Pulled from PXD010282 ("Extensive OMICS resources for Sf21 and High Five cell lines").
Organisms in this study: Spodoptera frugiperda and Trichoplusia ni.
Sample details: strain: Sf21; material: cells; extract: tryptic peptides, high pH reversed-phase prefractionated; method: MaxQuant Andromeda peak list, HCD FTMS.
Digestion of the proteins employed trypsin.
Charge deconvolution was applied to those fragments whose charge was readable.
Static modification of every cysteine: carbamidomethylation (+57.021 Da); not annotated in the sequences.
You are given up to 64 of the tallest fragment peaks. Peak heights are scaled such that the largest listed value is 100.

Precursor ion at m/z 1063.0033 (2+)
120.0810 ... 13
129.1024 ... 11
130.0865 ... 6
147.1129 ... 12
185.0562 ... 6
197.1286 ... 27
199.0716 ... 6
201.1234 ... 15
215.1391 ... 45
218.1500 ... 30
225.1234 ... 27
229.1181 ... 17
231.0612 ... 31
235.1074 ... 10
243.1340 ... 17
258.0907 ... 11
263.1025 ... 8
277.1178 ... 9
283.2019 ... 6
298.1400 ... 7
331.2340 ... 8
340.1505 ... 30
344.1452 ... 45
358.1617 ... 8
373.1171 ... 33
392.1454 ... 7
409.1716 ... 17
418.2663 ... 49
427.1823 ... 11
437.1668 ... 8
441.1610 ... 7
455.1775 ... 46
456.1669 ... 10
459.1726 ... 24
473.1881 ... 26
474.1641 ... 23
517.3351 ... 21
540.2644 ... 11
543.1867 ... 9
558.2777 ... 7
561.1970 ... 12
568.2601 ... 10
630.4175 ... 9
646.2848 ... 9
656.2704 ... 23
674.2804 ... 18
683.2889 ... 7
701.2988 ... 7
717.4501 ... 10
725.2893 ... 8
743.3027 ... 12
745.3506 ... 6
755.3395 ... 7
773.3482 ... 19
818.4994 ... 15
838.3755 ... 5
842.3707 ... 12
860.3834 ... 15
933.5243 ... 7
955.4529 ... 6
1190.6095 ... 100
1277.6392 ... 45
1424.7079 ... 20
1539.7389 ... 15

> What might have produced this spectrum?
  EIDDLDFSPCDTSLVSIAK (0.99)

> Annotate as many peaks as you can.
120.08 (imm. F), 129.10 (y1-18), 130.09 (y1-17), 147.11 (y1), 201.12 (y2-17), 215.14 (a2), 218.15 (y2), 225.12 (b2-18), 229.12 (internal-ID), 231.06 (internal-DD), 235.11 (internal-FS), 243.13 (b2), 258.09 (internal-PC), 263.10 (internal-DF), 331.23 (y3), 340.15 (b3-18), 344.15 (internal-IDD), 358.16 (b3), 373.12 (internal-PCD), 418.27 (y4), 455.18 (b4-18), 459.17 (internal-DDLD), 473.19 (b4), 474.16 (internal-PCDT), 517.34 (y5), 561.20 (internal-PCDTS), 568.26 (b5-18), 630.42 (y6), 674.28 (internal-PCDTSL), 683.29 (b6-18), 701.30 (b6), 717.45 (y7), 818.50 (y8), 933.52 (y9), 1190.61 (y11), 1277.64 (y12), 1424.71 (y13), 1539.74 (y14)

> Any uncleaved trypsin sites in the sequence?
None.